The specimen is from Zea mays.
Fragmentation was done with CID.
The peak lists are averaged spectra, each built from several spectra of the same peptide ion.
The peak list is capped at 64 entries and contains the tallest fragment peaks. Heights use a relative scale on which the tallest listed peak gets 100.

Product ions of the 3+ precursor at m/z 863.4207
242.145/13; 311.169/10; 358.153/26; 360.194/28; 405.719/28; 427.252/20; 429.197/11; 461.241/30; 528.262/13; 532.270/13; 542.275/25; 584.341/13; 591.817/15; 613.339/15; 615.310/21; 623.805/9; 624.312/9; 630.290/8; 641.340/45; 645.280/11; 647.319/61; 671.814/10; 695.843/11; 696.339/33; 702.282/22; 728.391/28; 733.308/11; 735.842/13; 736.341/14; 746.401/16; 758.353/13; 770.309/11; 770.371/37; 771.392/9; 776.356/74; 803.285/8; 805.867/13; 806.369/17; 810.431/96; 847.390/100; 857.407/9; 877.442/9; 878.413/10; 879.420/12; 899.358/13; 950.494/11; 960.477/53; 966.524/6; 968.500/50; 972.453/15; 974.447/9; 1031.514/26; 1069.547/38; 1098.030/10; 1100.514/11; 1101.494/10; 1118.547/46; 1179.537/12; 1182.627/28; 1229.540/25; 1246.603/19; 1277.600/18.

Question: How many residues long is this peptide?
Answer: Number of residues: 24.

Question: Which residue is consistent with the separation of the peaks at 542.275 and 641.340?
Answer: It works out to 99.065, which fits valine (V) (residue mass 99.068).

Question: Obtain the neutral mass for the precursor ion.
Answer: Using (m/z − 1.00728) × 3, the mass is 2587.240 Da.

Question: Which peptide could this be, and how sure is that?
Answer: AIELDVESDGAELQSALAEWTGQR
Conf.: 0.99

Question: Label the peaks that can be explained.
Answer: y3 (360.194), y4 (461.241), y5 (647.319), y6 (776.356), y7 (847.390), y8 (960.477), y9 (1031.514), y10 (1118.547), y11 (1246.603), y11++ (623.805), y18++ (974.447), b4 (427.252), b5 (542.275), b6 (641.340), b7 (770.371), b8 (857.407), b9 (972.453), b11 (1100.514), b12 (1229.540), y5-NH3 (630.290), y6-H2O (758.353), y13-NH3++ (736.341), y14-H2O++ (771.392), a6 (613.339), int(LQ) (242.145), int(ELD) (358.153), y11++ iso1 (624.312)

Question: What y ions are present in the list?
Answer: y3, y4, y5, y6, y7, y8, y9, y10, y11 and y18.

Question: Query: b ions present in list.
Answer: b4, b5, b6, b7, b8, b9, b11 and b12.